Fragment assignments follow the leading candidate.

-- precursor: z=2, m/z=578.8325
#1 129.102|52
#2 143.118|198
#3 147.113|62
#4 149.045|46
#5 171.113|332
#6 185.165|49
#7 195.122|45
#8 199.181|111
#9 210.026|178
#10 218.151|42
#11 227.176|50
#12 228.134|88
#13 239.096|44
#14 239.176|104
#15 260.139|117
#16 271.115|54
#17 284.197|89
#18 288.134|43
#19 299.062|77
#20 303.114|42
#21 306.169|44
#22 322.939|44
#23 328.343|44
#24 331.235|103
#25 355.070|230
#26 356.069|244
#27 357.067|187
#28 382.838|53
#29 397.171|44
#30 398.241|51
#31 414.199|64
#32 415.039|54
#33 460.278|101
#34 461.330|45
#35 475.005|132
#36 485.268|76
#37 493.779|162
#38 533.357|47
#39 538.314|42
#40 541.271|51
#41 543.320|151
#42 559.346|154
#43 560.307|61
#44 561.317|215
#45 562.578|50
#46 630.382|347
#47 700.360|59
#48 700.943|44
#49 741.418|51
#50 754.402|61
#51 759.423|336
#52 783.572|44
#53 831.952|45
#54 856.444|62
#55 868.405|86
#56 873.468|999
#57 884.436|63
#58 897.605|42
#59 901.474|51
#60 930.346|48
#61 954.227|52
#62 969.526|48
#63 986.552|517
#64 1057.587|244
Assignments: y1 +K at 147.11 | y2 +A at 218.15 | y3 +L at 331.24 | y4 +E at 460.28 | y5 +V at 559.35 | y6 +A at 630.38 | y7 +E at 759.42 | y8 +N at 873.47 | y9 +I at 986.55 | y9++ at 493.78 | y10 +A at 1057.59 | b2 +VA at 171.11 | b3 +I at 284.20 | b4 +N at 398.24 | y1-H2O at 129.10 | y7-H2O at 741.42 | y8-NH3 at 856.44 | y9-NH3 at 969.53 | y9-NH3++ at 485.27 | a2 at 143.12 | internal IN at 228.13 | internal NEAV at 414.20
Peptide matches:
#1 VAINEAVELAK: 0.99
Molecular formula: C51H89N13O17
Theoretical neutral mass: 1155.6499 Da
Share of listed intensity explained: 56%
Order not shown by the fragments: none

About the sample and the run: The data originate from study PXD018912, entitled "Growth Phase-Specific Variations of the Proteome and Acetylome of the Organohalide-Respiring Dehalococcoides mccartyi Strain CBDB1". Taxonomy: Dehalococcoides mccartyi CBDB1. Enzyme used for proteolysis: trypsin.